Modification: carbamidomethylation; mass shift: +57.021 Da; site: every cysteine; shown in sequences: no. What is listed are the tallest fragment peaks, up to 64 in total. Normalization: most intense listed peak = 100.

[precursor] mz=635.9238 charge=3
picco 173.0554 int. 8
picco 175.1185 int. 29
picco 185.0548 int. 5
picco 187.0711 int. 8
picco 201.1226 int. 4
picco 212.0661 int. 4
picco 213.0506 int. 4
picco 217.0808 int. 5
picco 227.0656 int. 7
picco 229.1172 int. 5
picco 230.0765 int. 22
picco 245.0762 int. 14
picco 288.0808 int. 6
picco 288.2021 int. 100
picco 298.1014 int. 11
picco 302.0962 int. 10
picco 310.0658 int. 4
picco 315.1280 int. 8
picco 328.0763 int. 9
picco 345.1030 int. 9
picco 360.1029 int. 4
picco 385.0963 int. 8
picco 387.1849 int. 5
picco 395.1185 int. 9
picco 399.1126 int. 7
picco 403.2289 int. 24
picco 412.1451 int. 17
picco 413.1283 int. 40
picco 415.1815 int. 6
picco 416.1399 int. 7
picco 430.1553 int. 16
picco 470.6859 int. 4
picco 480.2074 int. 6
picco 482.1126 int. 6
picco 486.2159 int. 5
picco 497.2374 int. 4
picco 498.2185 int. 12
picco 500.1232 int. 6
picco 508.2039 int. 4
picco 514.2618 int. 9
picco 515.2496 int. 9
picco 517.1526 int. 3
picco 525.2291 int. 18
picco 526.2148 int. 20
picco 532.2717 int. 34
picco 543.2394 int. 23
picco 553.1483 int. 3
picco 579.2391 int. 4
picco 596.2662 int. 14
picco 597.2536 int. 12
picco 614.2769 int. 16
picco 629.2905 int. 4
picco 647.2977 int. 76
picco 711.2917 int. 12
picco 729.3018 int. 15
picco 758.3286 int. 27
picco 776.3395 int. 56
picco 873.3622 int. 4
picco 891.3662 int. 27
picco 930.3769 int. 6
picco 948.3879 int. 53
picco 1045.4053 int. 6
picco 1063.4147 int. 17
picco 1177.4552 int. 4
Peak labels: 175.1185 y1, 288.2021 y2, 403.2289 y3, 532.2717 y4, 647.2977 y5, 776.3395 y6, 891.3662 y7, 948.3879 y8, 1063.4147 y9, 1177.4552 y10, 315.1280 b3, 430.1553 b4, 543.2394 b5, 614.2769 b6, 729.3018 b7, 514.2618 y4-H2O, 515.2496 y4-NH3, 629.2905 y5-H2O, 758.3286 y6-H2O, 873.3622 y7-H2O, 930.3769 y8-H2O, 1045.4053 y9-H2O, 298.1014 b3-NH3, 412.1451 b4-H2O, 413.1283 b4-NH3, 525.2291 b5-H2O, 526.2148 b5-NH3, 596.2662 b6-H2O, 597.2536 b6-NH3, 711.2917 b7-H2O, 173.0554 internal DG, 187.0711 internal GE, 201.1226 internal DL-CO, 217.0808 internal ED-CO, 227.0656 internal ED-H2O, 229.1172 internal DL, 230.0765 internal DN, 245.0762 internal ED, 288.0808 internal DGD, 302.0962 internal GED, 345.1030 internal DND, 360.1029 internal DED, 415.1815 internal GEDL, 416.1399 internal ADND
Peptide: QGEDLADNDGDEDEDIR
P(correct): 0.99
Alternatives: none close
Modified residues: none
Theoretical neutral mass: 1904.7508 Da
Precursor mass error: -0.6 ppm
Share of listed intensity explained: 88%
From protein: Neuroligin-3 (NLGN3, Q9NZ94)
Protein positions: 179-195
Organism: Homo sapiens
Precursor neutral mass: 1904.750 Da
Residues whose order the peaks leave open: Q1-E3

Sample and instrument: Species sampled: Homo sapiens. The protease used was trypsin. Fragmented using HCD.